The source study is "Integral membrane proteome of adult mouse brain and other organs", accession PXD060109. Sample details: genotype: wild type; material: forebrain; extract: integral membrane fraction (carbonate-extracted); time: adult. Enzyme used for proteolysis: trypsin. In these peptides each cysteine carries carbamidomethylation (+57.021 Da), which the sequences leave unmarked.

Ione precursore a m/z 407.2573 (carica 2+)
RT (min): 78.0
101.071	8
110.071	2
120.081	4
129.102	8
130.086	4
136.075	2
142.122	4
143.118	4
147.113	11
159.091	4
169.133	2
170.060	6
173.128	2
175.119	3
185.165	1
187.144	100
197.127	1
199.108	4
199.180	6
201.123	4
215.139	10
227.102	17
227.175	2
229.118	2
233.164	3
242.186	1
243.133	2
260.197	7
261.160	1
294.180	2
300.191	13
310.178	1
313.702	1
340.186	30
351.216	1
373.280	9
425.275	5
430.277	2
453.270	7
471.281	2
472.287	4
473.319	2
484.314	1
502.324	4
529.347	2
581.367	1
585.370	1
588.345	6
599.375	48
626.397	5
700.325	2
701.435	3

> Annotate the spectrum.
y1+ = 147.11 | y2+ = 260.20 | y3+ = 373.28 | y4+ = 502.32 | y5+ = 599.38 | y5++ = 300.19 | b2+ = 215.14 | y1-H2O+ = 129.10 | y1-NH3+ = 130.09 | y2-H2O+ = 242.19 | y4-H2O+ = 484.31 | y5-H2O+ = 581.37 | b2-H2O+ = 197.13 | b3-H2O+ = 294.18 | a2+ = 187.14 | internal-PE-CO = 199.11 | internal-LL-CO = 199.18 | internal-PE = 227.10 | internal-LL = 227.18 | internal-EL = 243.13 | internal-IPE = 340.19 | internal-IPEL = 453.27

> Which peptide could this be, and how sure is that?
1) TIPELLK, high

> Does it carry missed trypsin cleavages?
None present.